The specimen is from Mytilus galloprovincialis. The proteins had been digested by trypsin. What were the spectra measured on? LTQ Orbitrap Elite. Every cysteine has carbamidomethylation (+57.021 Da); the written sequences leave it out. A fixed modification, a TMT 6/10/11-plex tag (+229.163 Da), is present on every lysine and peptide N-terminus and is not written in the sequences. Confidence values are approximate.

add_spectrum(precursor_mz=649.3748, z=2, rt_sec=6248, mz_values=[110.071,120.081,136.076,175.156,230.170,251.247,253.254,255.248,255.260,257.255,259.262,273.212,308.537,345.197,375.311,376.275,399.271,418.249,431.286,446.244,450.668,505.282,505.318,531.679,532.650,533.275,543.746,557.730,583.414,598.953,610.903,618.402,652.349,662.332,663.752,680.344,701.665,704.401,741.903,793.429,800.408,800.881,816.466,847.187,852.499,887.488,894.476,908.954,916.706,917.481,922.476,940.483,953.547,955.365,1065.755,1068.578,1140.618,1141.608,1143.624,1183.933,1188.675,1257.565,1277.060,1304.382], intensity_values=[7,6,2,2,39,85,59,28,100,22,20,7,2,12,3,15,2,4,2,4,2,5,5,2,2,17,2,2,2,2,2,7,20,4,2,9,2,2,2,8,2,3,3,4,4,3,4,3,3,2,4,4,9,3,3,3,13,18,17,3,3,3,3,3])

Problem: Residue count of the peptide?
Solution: 7 amino acid residues.

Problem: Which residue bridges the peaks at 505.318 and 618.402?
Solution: A difference of 113.084 is observed; it matches leucine or isoleucine (L/I), residue mass 113.084.

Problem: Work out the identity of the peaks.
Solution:
376.28  y1
505.32  y2
618.40  y3
852.50  y5
953.55  y6
345.20  b1
446.24  b2
533.28  b3
680.34  b4
793.43  b5
922.48  b6
662.33  b4-H2O
418.25  a2
505.28  a3
652.35  a4
894.48  a6
120.08  imm F
230.17  cleaved tag

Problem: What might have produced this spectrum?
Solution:
#1 DTSFLEK - secure, 99%

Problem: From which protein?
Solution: Reverse transcriptase domain-containing protein (MGAL_10B073932, A0A8B6HD08), residues 353 to 359; the same sequence is also encoded elsewhere (other genes: 4).

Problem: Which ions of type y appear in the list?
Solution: y1, y2, y3, y5 and y6.